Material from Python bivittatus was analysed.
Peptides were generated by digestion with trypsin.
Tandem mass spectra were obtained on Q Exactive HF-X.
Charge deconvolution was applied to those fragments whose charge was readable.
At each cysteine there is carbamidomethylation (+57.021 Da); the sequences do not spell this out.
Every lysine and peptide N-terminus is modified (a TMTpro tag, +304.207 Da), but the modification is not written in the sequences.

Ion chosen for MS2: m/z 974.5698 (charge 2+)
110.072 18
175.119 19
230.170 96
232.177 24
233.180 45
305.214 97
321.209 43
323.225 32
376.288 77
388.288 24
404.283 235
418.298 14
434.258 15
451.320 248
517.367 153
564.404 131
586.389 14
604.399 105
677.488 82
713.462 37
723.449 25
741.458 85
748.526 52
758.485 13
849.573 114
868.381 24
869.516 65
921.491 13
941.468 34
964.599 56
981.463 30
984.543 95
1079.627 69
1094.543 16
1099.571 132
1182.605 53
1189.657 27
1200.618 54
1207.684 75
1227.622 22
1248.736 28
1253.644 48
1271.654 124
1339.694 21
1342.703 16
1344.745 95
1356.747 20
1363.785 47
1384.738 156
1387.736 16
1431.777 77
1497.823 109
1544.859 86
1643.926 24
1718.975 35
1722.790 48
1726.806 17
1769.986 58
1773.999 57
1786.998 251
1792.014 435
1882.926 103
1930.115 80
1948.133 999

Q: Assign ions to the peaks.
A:
110.072: immonium H
305.214: whole tag
376.288: a1
404.283: b1
451.320: y1
517.367: b2
564.404: y2
586.389: b3-H2O
604.399: b3
677.488: y3
713.462: a4
723.449: b4-H2O
741.458: b4
748.526: y4
849.573: y5
869.516: b5
964.599: y6
984.543: b6
1079.627: y7
1099.571: b7
1182.605: b8-H2O
1200.618: b8
1207.684: y8
1253.644: b9-H2O
1271.654: b9
1344.745: y9
1356.747: a10
1384.738: b10
1431.777: y10
1497.823: b11
1544.859: y11
1948.133: parent

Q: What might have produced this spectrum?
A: VLSHQDDTALLK
Certainty: 99%

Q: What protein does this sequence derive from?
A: Cullin-5 (CUL5, A0A9F5J352), residues 90 to 101.